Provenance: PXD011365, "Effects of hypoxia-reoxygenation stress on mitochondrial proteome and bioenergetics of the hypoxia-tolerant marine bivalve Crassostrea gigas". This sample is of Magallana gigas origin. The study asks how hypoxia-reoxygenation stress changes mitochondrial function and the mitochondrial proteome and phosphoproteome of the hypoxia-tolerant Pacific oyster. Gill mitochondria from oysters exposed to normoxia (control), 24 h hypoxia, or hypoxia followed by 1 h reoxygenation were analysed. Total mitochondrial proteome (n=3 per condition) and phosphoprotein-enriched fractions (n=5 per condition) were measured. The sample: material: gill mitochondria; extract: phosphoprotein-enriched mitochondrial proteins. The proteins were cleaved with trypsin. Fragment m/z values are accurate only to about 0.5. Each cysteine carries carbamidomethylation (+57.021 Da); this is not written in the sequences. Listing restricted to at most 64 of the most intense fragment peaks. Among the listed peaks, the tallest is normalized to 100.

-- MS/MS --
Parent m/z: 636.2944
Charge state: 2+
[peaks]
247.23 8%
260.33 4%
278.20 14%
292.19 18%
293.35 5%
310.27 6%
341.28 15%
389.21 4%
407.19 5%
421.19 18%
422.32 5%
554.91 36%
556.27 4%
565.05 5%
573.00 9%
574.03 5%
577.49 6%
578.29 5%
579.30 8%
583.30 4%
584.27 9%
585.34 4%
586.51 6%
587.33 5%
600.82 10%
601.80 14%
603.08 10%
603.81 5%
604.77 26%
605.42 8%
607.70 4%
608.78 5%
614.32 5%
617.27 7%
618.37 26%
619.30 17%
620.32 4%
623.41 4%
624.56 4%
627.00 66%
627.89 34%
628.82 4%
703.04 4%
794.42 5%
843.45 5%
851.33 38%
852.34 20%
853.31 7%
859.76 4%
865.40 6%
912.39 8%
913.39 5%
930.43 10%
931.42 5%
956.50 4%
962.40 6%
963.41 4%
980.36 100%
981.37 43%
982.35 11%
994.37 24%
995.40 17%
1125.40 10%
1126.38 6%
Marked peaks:
y(2): 278.20
b(2): 292.19
y(3): 407.19
b(3): 421.19
b(3) iso1: 422.32
y(9) 2+: 554.91
y(5)-NH3: 617.27
p-H2O 2+: 627.00
y(6): 794.42
y(7): 851.33
y(7) iso1: 852.34
b(7): 865.40
y(8)-H2O: 962.40
y(8): 980.36
y(8) iso1: 981.37
b(8): 994.37
b(8) iso1: 995.40
b(9): 1125.40
b(9) iso1: 1126.38
Plausible peptides:
1) YKEGCNIEMK 99%
Monoisotopic mass: 1270.5686 Da
Mass error: +4.4 ppm
Bonds covered: 7 of 9
Measured neutral mass: 1270.574 Da